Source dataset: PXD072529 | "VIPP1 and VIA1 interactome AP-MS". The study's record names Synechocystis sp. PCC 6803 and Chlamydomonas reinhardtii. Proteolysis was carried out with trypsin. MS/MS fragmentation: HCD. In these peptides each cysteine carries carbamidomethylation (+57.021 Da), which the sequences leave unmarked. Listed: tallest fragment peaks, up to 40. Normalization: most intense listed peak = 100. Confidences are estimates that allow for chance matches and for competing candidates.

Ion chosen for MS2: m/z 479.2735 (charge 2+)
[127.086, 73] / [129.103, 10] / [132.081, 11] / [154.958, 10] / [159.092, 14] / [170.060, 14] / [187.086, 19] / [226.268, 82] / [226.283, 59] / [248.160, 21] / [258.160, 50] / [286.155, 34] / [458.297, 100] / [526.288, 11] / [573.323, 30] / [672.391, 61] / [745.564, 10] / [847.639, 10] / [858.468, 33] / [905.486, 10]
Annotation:
- y2 +TK, 248.16
- y4 +PL, 458.30
- y5 +D, 573.32
- y6 +V, 672.39
- y7 +W, 858.47
- b2 +VW, 286.16
- y1-18, 129.10
- a2, 258.16
- imm(W), 159.09
Best candidate: VWVDPLTK 99%
Precursor error: -0.7 ppm
Cleavages seen: 5 of 7
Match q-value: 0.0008